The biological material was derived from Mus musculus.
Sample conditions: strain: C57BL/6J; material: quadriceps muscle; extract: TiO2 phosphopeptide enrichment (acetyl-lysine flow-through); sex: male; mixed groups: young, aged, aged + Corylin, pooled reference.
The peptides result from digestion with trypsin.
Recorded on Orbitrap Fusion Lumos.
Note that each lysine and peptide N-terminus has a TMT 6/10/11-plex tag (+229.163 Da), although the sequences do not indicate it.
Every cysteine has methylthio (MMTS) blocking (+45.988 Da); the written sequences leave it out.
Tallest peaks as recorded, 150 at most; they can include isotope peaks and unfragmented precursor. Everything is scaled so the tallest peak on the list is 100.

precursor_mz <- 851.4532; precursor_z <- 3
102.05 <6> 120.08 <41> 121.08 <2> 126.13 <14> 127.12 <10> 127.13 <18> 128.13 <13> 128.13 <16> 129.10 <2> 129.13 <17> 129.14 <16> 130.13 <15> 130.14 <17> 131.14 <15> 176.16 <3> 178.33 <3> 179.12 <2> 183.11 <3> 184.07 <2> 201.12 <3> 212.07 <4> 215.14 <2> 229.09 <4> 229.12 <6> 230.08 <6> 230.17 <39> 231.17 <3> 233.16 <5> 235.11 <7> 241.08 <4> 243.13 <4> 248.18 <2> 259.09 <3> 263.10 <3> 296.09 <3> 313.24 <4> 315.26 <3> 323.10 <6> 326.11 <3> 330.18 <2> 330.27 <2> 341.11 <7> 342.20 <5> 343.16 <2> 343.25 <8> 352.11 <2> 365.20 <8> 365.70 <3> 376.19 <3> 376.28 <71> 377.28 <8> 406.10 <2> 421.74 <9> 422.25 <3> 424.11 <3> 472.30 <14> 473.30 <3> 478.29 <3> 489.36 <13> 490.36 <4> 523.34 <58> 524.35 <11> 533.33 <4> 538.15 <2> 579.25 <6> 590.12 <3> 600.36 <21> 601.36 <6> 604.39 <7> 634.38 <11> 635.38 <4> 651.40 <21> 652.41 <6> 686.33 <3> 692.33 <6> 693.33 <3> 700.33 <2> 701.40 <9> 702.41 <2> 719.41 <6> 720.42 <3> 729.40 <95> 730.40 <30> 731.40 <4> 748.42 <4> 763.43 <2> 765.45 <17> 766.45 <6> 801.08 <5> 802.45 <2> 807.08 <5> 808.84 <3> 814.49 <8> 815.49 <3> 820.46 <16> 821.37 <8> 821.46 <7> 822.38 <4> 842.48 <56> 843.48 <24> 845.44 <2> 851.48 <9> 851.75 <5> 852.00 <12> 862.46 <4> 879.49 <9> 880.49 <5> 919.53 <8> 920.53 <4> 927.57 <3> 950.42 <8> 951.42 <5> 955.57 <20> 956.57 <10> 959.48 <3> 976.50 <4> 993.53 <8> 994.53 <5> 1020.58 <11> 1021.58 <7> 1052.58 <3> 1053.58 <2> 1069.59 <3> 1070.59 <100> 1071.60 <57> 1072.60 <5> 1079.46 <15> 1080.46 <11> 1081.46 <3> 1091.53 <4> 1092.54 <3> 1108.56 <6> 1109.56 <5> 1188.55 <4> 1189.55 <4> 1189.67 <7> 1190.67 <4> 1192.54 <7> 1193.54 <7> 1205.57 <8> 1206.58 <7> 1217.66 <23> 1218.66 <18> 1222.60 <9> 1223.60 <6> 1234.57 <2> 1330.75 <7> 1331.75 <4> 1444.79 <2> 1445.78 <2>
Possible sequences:
- LEQEILDFINDNNNQFK (almost certain)
Mods: only the fixed ones
Elemental formula: C108[13C]8H180N26[15N]2O36
Theoretical neutral mass: 2551.3324 Da
Mass error: +2.1 ppm
Bonds covered: 16 of 16
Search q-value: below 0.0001
Protein's organism: Mus musculus
Observed mass: 2551.338 Da
Order not shown by the fragments: none
Matched peaks: {"102.05": "imm E", "120.08": "imm F", "121.08": "imm F iso1", "126.13": "reporter", "127.12": "reporter", "127.13": "reporter", "128.13": "reporter", "128.13": "reporter", "129.13": "reporter", "129.14": "reporter", "130.13": "reporter", "130.14": "reporter", "131.14": "reporter", "201.12": "internal LD-CO", "215.14": "internal EI-CO", "229.09": "internal NN", "229.12": "internal LD", "230.08": "internal ND", "230.17": "whole tag", "231.17": "whole tag iso1", "235.11": "internal DF-CO", "243.13": "internal EI", "263.10": "internal DF", "315.26": "a1+", "342.20": "internal ILD", "343.16": "internal IND", "343.25": "b1+", "376.19": "internal LDF", "376.28": "y1+", "377.28": "y1+ iso1", "472.30": "b2+", "473.30": "b2+ iso1", "523.34": "y2+", "524.35": "y2+ iso1", "600.36": "b3+", "601.36": "b3+ iso1", "634.38": "y3-NH3+", "635.38": "y3-NH3+ iso1", "651.40": "y3+", "652.41": "y3+ iso1", "701.40": "a4+", "702.41": "a4+ iso1", "729.40": "b4+", "730.40": "b4+ iso1", "748.42": "y4-NH3+", "765.45": "y4+", "766.45": "y4+ iso1", "814.49": "a5+", "815.49": "a5+ iso1", "842.48": "b5+", "843.48": "b5+ iso1", "862.46": "y5-NH3+", "879.49": "y5+", "880.49": "y5+ iso1", "927.57": "a6+", "955.57": "b6+", "956.57": "b6+ iso1", "976.50": "y6-NH3+", "993.53": "y6+", "994.53": "y6+ iso1", "1052.58": "b7-H2O+", "1053.58": "b7-H2O+ iso1", "1070.59": "b7+", "1071.60": "b7+ iso1", "1072.60": "b7+ iso2", "1091.53": "y7-NH3+", "1092.54": "y7-NH3+ iso1", "1108.56": "y7+", "1109.56": "y7+ iso1", "1189.67": "a8+", "1190.67": "a8+ iso1", "1205.57": "y8-NH3+", "1206.58": "y8-NH3+ iso1", "1217.66": "b8+", "1218.66": "b8+ iso1", "1222.60": "y8+", "1223.60": "y8+ iso1", "1330.75": "b9+", "1331.75": "b9+ iso1", "1444.79": "b10+", "1445.78": "b10+ iso1"}